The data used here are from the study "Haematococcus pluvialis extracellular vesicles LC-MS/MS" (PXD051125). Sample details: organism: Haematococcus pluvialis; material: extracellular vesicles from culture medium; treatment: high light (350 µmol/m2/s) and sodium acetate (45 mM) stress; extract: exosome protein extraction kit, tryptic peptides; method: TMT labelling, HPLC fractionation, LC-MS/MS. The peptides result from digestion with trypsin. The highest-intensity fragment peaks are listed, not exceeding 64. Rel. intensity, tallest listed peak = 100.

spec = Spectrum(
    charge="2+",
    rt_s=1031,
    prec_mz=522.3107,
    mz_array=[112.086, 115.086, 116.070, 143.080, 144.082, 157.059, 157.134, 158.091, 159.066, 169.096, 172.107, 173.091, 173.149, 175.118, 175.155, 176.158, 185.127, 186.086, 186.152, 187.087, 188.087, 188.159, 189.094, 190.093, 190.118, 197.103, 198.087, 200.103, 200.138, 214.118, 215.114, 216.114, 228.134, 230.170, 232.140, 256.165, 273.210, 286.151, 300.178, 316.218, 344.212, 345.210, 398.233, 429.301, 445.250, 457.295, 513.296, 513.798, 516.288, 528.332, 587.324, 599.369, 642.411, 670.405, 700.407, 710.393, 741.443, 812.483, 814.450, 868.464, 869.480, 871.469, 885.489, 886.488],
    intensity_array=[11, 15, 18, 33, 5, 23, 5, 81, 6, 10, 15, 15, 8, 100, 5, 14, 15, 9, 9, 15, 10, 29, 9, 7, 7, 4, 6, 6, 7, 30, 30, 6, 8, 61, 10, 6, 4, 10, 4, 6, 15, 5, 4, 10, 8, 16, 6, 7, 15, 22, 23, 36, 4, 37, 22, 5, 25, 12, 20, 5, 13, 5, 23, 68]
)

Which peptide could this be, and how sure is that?
[TMT6plex]-NLAAAAAGR (prob. 99%)

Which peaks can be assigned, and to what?
175.118 [y1]; 158.091 [y1-NH3]; 230.170 [cleaved tag]; 670.405 [b5]; 599.369 [b4]; 143.080 [AA internal]; 215.114 [y2-NH3]; 214.118 [AAA internal]; 741.443 [b6]; 587.324 [y7]; 700.407 [y8]; 528.332 [b3]; 457.295 [b2]; 115.086 [AA-CO internal]; 344.212 [b1]; 185.127 [LA internal]; 516.288 [y6]; 812.483 [b7]; 112.086 [imm R-NH3]; 286.151 [y3-NH3]; 232.140 [y2]; 429.301 [a2]; 445.250 [y5]; 513.798 [p-NH3++]; 256.165 [LAA internal]; 216.114 [y2-NH3 13C]; 316.218 [a1]; 200.103 [AAG internal]; 144.082 [AA internal 13C]; 157.134 [LA-CO internal]; 642.411 [a5]

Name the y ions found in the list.
y1, y2, y5, y6, y7 and y8.

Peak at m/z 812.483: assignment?
m/z: 812.483 | Ion: b7 | Description: the first 7 residues (NLAAAAA), charge 1+